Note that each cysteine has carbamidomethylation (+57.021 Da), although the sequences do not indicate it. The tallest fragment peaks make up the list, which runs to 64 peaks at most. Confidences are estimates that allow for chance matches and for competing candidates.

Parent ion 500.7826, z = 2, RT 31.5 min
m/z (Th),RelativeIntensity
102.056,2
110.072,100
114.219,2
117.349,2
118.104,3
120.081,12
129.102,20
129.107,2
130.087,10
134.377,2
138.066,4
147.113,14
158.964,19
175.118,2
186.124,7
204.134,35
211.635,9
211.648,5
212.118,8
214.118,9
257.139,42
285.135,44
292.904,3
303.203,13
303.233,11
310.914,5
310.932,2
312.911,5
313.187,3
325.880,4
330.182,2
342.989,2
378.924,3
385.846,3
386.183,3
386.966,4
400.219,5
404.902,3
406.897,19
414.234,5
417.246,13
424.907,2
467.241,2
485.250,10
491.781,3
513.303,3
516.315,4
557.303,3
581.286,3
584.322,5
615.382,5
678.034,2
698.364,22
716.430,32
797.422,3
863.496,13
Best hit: HFTVVNVGK [99%]
Modifications: none
Formula: C46H73N13O12
Mass error: +0.5 ppm
Share of listed intensity explained: 75%
Bonds covered: 8 of 8
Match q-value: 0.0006
Protein match: Large ribosomal subunit protein uL15 (rplO, P73303)
Organism: Synechocystis sp.
Precursor neutral mass: 999.551 Da
Residues the ladder does not order: none
Fragment assignments:
- imm(H), 110.072
- imm(F), 120.081
- y1-H2O, 129.102
- y1-NH3, 130.087
- y1, 147.113
- y2-H2O, 186.124
- y2, 204.134
- internal VN, 214.118
- a2, 257.139
- b2, 285.135
- y3, 303.203
- internal VVN, 313.187
- b3, 386.183
- y4-NH3, 400.219
- internal TVVN, 414.234
- y4, 417.246
- b4-H2O, 467.241
- b4, 485.250
- precursor-H2O^2, 491.781
- y5, 516.315
- b5, 584.322
- y6, 615.382
- b6, 698.364
- y7, 716.430
- y8, 863.496

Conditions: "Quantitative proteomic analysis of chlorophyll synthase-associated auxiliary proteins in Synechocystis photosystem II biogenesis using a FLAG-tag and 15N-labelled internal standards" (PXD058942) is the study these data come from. The sample was obtained from Synechocystis sp. PCC 6803. Sample conditions: strain: FLAG-ChlG/ΔchlG/ΔhliC; genotype: FLAG-tagged ChlG, chlG deletion, hliC knockout; material: thylakoid membranes; treatment: high light (300 µmol photons m-2 s-1); time: 2 h high light; medium: BG11; extract: anti-FLAG pulldown of FLAG-ChlG complexes. The digestion used trypsin. Measurements were performed with Q Exactive HF as the instrument.